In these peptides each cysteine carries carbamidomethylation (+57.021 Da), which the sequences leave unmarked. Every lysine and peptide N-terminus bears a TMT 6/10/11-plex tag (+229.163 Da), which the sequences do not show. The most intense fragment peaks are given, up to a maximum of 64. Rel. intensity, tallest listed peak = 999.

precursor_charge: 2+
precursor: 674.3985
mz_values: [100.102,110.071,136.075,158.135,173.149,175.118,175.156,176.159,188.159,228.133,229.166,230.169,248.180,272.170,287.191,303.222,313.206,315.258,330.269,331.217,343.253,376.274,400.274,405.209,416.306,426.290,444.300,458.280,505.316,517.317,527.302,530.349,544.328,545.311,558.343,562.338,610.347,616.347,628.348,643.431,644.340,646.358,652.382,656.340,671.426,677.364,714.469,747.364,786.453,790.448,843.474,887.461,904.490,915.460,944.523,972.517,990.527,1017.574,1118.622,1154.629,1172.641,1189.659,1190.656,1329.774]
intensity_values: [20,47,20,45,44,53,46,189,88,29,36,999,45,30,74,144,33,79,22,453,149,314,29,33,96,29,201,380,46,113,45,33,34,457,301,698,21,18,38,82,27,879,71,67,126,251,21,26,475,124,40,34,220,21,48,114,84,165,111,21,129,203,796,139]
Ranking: {"TINIDGEK": "99%"}
Mods: only the fixed ones
Precursor mass error: +1.0 ppm
Matched intensity: 56%
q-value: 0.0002
Protein: Ras-related protein Rab-35 (NEMVEDRAFT_v1g182353, A7RV85)
Location: 49-56
Taxon: Nematostella vectensis
Precursor neutral mass: 1346.782 Da
Matched peaks: 376.274 y(1)+; 505.316 y(2)+; 562.338 y(3)+; 677.364 y(4)+; 790.448 y(5)+; 904.490 y(6)+; 1017.574 y(7)+; 331.217 b(1)+; 444.300 b(2)+; 558.343 b(3)+; 671.426 b(4)+; 786.453 b(5)+; 843.474 b(6)+; 972.517 b(7)+; 544.328 y(3)-H2O+; 545.311 y(3)-NH3+; 887.461 y(6)-NH3+; 426.290 b(2)-H2O+; 303.222 a(1)+; 416.306 a(2)+; 530.349 a(3)+; 643.431 a(4)+; 944.523 a(7)+; 228.133 int. IN; 230.169 intact tag

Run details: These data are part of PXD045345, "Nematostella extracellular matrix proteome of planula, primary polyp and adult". Species sampled: Nematostella vectensis. Sample details: material: decellularized mesoglea (extracellular matrix). The digesting enzyme was trypsin. Instrument for these spectra: Q Exactive.